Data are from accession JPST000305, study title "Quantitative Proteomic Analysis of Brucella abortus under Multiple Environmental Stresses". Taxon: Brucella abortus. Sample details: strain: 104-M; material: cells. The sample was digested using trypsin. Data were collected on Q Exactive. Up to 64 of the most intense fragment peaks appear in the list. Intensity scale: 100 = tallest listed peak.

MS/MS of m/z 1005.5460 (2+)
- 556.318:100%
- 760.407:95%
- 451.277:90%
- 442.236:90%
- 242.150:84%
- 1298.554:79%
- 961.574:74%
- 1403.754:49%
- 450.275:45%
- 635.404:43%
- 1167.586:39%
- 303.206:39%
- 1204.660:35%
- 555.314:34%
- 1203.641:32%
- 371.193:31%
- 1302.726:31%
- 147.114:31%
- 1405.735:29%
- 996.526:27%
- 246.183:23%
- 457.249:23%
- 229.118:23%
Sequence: IQVEHTVTEEVTGIDIVK (prob. 0.90)
Modified residues: none | Elemental formula: C88H148N22O31 | Calculated monoisotopic mass: 2009.0681 Da | Precursor error: +4.7 ppm | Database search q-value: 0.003
Interpreted peaks: 147.114 is y1+, 246.183 is y2+, 1203.641 is y11+, 1302.726 is y12+, 1403.754 is y13+, 242.150 is b2+, 996.526 is prec-H2O++